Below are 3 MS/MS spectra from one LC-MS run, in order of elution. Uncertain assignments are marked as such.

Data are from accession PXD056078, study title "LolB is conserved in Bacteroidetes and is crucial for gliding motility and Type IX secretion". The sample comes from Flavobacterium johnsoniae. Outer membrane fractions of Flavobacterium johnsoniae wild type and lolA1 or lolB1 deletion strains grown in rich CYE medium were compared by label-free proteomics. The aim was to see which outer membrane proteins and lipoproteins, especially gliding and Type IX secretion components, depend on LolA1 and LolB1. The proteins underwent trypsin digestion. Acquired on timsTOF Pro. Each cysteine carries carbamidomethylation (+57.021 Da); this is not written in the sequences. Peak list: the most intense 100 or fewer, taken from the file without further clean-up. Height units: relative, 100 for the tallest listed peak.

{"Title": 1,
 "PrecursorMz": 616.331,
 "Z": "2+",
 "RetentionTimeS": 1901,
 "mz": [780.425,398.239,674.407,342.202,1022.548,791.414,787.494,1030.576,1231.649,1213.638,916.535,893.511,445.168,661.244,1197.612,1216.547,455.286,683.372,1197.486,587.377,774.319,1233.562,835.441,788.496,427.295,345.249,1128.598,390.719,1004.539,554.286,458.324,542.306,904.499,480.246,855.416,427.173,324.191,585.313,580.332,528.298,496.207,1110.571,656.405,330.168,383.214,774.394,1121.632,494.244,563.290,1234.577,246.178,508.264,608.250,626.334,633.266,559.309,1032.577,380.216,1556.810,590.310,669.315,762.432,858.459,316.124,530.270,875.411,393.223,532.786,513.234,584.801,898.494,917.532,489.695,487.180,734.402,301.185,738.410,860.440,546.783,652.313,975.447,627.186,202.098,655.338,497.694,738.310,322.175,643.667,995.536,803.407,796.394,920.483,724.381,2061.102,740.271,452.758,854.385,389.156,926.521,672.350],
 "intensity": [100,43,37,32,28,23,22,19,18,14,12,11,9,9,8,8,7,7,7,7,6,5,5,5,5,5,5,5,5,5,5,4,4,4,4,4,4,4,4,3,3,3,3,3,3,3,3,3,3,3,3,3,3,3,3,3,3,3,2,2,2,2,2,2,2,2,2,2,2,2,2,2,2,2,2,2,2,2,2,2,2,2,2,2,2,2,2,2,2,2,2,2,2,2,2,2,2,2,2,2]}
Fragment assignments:
246.178,y2
345.249,y3
587.377,y5
674.407,y6
787.494,y7
916.535,y8
1030.576,y9
559.309,y10++
316.124,b3
445.168,b4
774.319,b7
656.405,y6-H2O
1231.649,p
324.191,int(EIV-H2O)
330.168,int(ELS)
342.202,int(EIV)
788.496,y7 13C
917.532,y8 13C
Best match: NSNELSEIVVK (prob. 99%)
Calculated monoisotopic mass: 1230.6456 Da

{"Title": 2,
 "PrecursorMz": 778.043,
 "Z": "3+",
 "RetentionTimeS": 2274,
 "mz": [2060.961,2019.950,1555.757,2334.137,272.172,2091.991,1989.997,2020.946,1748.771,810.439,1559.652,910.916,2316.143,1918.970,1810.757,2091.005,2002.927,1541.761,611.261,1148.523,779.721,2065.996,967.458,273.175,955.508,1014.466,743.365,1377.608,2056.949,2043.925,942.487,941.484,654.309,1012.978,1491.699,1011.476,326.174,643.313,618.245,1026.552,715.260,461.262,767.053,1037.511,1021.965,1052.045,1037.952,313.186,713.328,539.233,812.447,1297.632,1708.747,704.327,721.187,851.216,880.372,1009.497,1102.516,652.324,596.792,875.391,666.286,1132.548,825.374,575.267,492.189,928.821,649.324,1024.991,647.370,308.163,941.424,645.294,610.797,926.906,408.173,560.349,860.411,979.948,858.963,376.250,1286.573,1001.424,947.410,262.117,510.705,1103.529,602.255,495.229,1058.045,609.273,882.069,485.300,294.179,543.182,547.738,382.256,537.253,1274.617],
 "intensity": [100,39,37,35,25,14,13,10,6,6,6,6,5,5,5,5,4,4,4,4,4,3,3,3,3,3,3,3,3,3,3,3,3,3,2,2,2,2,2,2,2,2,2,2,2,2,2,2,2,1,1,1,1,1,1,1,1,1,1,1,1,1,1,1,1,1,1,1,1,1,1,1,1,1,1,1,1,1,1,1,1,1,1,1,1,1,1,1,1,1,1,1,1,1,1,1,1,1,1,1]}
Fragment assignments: no ion series assigned
Best match: unassigned

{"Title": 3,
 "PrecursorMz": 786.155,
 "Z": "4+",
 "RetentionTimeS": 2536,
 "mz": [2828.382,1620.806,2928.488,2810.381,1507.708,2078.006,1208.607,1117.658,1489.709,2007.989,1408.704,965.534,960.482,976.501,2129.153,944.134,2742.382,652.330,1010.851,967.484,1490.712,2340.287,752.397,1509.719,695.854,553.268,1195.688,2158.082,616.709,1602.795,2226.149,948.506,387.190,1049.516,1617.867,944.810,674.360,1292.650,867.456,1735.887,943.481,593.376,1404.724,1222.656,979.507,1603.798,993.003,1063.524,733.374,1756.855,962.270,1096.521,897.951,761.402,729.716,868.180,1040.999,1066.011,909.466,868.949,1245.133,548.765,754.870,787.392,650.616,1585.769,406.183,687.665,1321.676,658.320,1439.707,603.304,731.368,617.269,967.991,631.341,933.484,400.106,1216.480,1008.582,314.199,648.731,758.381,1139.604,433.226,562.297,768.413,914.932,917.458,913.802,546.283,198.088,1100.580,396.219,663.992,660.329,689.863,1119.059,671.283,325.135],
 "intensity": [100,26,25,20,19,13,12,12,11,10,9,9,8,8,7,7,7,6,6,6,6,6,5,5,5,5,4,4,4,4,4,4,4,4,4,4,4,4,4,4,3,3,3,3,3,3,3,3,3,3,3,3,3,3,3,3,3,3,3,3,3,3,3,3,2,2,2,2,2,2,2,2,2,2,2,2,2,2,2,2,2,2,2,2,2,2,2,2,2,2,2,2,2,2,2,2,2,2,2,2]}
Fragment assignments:
674.360,y5
979.507,y8
1507.708,y13
1620.806,y14
867.456,y15++
960.482,y17++
2078.006,y19
2828.382,y26
943.481,y26+++
976.501,y27+++
965.534,b9
1222.656,b12
1408.704,b14
761.402,b15++
1489.709,y13-H2O
1602.795,y14-H2O
2810.381,y26-H2O
948.506,b9-NH3
631.341,b13-H2O++
695.854,b14-H2O++
752.397,b15-H2O++
1617.867,b16-NH3
387.190,int(SGEL)
406.183,int(PGNH)
1490.712,y13-H2O 13C
1603.798,y14-H2O 13C
Best match: LTVPGNHFVVASGELIN[Deamidated]GQEVFSADHFKK (prob. 75%)